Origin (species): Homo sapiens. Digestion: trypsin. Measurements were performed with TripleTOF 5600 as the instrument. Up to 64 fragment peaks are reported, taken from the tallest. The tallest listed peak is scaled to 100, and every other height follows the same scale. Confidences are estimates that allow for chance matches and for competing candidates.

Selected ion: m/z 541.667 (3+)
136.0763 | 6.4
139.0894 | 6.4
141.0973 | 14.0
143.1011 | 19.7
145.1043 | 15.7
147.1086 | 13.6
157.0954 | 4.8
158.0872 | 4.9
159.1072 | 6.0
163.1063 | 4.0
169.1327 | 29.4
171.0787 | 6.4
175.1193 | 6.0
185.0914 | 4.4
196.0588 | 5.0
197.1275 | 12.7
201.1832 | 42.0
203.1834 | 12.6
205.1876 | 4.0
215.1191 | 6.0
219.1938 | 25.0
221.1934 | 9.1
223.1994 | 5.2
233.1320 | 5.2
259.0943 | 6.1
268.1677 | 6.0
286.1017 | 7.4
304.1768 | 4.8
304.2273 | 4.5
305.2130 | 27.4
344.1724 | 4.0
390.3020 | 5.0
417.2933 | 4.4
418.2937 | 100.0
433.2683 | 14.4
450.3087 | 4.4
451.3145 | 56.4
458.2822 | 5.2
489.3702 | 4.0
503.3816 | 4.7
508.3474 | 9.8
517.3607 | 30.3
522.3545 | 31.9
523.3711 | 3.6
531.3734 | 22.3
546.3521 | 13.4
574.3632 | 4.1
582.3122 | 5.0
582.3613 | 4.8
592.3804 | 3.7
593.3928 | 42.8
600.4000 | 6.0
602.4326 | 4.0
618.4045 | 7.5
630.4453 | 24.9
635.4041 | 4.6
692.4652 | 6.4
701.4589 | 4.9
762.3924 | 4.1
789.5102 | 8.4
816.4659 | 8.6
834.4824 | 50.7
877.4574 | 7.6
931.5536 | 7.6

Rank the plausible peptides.
(itraq8)-LLSTDPVAAK(itraq8) 99%

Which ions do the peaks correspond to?
169.1327  int(PV-CO)
197.1275  int(PV)
305.2130  intact tag
390.3020  a1
418.2937  b1
451.3145  y1
503.3816  a2
522.3545  y2
531.3734  b2
593.3928  y3
600.4000  b3-H2O
618.4045  b3
692.4652  y4
701.4589  b4-H2O
789.5102  y5
816.4659  b5-H2O
834.4824  b5
931.5536  b6

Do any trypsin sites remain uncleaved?
No missed cleavages.

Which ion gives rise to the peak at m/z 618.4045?
m/z: 618.4045 | Ion: b3 | Description: the first 3 residues (LLS), charge 1+

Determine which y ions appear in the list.
y1, y2, y3, y4 and y5.